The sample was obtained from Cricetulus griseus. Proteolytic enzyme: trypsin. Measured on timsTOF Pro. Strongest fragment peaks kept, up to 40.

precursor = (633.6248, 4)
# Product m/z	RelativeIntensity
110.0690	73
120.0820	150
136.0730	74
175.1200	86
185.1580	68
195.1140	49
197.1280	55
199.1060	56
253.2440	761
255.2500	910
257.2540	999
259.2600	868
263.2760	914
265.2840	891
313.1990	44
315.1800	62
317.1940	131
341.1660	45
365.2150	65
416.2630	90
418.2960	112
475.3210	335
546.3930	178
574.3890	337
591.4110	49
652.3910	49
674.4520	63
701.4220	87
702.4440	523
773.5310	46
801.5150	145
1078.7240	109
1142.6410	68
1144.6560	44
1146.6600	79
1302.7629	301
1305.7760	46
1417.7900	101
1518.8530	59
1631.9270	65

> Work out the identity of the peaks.
y1 175.1200, y3 416.2630, b1 418.2960, b2 475.3210, a3 546.3930, b3 574.3890, a4 674.4520, b4 702.4440, b5 801.5150, y8 1302.7629, y9 1417.7900, y10 1518.8530, y11 1631.9270

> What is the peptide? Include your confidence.
#1 (+304.21)-LGVQVVITDPEK(+304.21)LDQIR (90%)

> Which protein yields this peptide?
T-complex protein 1 subunit alpha (TCP1, P18279), residues 248 to 264.

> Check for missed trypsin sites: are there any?
1, on the C-terminal side of K12.

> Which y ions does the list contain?
y1, y3, y8, y9, y10 and y11.

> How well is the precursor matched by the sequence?
-11.0 ppm, based on a calculated m/z of 633.6318.